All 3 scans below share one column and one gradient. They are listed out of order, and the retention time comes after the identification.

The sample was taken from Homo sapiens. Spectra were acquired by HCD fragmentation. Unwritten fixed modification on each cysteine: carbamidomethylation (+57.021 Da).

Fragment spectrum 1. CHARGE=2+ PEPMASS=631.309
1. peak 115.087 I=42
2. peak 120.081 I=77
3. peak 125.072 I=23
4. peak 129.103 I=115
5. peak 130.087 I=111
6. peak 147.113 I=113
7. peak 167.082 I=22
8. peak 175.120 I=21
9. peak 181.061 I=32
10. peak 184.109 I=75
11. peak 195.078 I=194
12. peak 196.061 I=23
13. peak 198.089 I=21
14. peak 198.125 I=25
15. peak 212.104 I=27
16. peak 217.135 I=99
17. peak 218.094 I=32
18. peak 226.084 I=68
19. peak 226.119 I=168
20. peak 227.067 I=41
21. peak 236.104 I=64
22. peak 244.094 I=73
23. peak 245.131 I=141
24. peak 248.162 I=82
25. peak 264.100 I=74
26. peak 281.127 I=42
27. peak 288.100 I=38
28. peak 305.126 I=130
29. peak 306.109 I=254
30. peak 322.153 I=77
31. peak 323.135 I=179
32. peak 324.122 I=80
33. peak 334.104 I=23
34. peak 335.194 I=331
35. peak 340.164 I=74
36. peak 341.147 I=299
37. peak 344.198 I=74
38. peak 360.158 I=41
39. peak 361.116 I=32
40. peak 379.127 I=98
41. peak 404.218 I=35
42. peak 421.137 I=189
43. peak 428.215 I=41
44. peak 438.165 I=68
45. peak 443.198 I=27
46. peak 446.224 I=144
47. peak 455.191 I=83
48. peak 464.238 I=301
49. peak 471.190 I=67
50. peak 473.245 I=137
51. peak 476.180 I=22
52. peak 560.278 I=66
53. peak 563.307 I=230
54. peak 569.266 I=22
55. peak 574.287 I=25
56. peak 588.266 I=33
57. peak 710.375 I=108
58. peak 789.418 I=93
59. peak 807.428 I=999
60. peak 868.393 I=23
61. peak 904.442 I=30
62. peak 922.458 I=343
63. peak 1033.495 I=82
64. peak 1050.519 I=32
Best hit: NPQDPFVESTK (prob. 99%)
Fragment annotation:
- imm. F, 120.081
- y1-18, 129.103
- y1-17, 130.087
- y1, 147.113
- a2, 184.109
- b2-17, 195.078
- internal-PQ-28, 198.125
- b2, 212.104
- internal-PF-28, 217.135
- internal-PQ, 226.119
- internal-QD, 244.094
- internal-PF, 245.131
- y2, 248.162
- b3-18, 322.153
- b3-17, 323.135
- y3, 335.194
- b3, 340.164
- internal-PQD, 341.147
- internal-PFV, 344.198
- internal-DPF, 360.158
- y7^2, 404.218
- b4-17, 438.165
- y4-18, 446.224
- b4, 455.191
- y4, 464.238
- internal-PFVE, 473.245
- internal-PFVES, 560.278
- y5, 563.307
- y10^2, 574.287
- y6, 710.375
- y7-18, 789.418
- y7, 807.428
- y8-18, 904.442
- y8, 922.458
- y9-17, 1033.495
- y9, 1050.519
RT: 32.4 min

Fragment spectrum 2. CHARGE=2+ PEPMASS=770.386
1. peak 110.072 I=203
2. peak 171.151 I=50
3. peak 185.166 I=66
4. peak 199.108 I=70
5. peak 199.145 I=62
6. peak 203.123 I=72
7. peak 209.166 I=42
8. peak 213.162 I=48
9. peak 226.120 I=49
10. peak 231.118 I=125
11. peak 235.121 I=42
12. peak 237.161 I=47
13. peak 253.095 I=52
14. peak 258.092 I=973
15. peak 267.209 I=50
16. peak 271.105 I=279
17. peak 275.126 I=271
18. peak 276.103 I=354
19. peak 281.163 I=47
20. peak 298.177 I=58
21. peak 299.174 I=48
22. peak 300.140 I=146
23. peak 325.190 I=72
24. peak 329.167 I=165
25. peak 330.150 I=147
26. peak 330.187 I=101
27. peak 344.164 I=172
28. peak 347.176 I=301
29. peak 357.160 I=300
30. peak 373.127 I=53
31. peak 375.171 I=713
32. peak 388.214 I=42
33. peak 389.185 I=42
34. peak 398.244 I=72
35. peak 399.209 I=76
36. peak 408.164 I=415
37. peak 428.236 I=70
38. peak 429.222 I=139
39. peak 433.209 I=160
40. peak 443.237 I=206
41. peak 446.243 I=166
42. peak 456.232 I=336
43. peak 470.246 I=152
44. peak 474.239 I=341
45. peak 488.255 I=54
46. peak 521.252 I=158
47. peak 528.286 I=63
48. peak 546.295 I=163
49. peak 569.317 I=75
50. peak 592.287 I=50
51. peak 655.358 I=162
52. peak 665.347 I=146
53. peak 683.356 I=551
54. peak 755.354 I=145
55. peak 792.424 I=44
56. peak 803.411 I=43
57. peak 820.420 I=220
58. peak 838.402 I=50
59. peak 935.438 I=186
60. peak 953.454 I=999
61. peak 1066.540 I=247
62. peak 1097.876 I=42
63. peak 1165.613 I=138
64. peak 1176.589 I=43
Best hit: GSMVVIPTYALHHD (prob. 99%)
Fragment annotation:
- imm. H, 110.072
- internal-VV-28, 171.151
- internal-VI-28, 185.166
- internal-PT, 199.108
- internal-VV, 199.145
- internal-MV-28, 203.123
- internal-VI, 213.162
- internal-MV, 231.118
- y2-18, 253.095
- b3-18, 258.092
- y2, 271.105
- internal-HH, 275.126
- b3, 276.103
- internal-MVV, 330.187
- a4, 347.176
- b4-18, 357.160
- b4, 375.171
- internal-LHH, 388.214
- y3, 408.164
- internal-PTYA, 433.209
- a5, 446.243
- b5-18, 456.232
- b5, 474.239
- y4, 521.252
- internal-PTYAL, 546.295
- b6-18, 569.317
- y5, 592.287
- internal-PTYALH, 683.356
- y6, 755.354
- y7-18, 838.402
- y8-18, 935.438
- y8, 953.454
- y9, 1066.540
- y10, 1165.613
RT: 43.7 min

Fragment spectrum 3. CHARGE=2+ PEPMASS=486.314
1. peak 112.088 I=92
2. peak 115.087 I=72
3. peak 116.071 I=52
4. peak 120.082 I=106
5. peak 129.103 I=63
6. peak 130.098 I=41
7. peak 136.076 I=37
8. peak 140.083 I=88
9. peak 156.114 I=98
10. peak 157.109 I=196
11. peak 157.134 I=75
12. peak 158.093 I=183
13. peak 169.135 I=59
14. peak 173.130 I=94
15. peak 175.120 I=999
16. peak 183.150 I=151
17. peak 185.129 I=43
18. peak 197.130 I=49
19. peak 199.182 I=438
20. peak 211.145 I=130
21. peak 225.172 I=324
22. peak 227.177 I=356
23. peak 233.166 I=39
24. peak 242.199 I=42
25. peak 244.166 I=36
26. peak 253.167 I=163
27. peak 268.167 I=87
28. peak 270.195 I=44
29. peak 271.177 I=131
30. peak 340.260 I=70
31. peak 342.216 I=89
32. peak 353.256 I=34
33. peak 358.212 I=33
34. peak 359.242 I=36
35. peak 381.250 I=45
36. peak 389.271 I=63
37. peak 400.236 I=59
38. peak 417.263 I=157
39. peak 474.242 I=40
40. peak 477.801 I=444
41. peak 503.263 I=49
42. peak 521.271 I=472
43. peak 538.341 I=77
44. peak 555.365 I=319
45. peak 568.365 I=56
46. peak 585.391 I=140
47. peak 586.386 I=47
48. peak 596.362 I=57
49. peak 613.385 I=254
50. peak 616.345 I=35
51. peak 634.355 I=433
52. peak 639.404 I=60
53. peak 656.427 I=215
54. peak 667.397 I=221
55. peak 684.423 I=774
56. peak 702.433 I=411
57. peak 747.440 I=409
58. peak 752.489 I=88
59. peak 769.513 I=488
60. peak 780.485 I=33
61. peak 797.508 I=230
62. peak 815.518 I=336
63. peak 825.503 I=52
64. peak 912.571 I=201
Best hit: RLFPVAIR (prob. 99%)
Fragment annotation:
- imm. R-17, 112.088
- imm. F, 120.082
- y1-18, 157.109
- internal-AI-28, 157.134
- y1-17, 158.093
- internal-PV-28, 169.135
- y1, 175.120
- internal-AI, 185.129
- internal-PV, 197.130
- a2, 242.199
- b2-17, 253.167
- internal-PVA, 268.167
- b2, 270.195
- y2-17, 271.177
- y3-17, 342.216
- internal-LFP, 358.212
- y3, 359.242
- internal-PVAI, 381.250
- a3, 389.271
- b3-17, 400.236
- b3, 417.263
- precursor-17^2, 477.801
- y5-17, 538.341
- y5, 555.365
- a5, 585.391
- b5-17, 596.362
- b5, 613.385
- a6, 656.427
- b6-17, 667.397
- b6, 684.423
- y6, 702.433
- a7, 769.513
- b7-17, 780.485
- b7, 797.508
- y7, 815.518
RT: 39.3 min